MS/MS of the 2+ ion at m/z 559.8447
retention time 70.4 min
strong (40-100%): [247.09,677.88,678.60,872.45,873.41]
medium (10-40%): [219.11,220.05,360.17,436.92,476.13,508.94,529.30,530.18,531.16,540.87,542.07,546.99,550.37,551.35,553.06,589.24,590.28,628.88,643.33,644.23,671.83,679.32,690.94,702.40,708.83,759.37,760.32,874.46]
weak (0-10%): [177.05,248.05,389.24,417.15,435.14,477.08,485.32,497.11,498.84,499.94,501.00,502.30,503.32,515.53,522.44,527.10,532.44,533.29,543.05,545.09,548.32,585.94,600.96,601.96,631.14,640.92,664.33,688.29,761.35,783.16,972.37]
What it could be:
1. FVIGILSLEK (secure, 99%)
Modified residues: none
Intensity explained: 49%
Bond coverage: 6 of 9
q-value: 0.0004
Neutral mass: 1117.675 Da
Order not fixed by the main ion series: F1-V2, S7-E9
Marked peaks: 219.11 is a2; 247.09 is b2; 360.17 is b3; 417.15 is b4; 436.92 is y8^2+; 476.13 is y4; 477.08 is y4 M+1; 502.30 is a5; 530.18 is b5; 531.16 is b5 M+1; 550.37 is precursor-18^2+; 589.24 is y5; 590.28 is y5 M+1; 643.33 is b6; 702.40 is y6; 759.37 is y7; 760.32 is y7 M+1; 872.45 is y8; 873.41 is y8 M+1; 972.37 is b9

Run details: Protein digestion was performed with trypsin. Note that fragmentation was by CID. The fragment scans are low resolution (about ±0.5 m/z).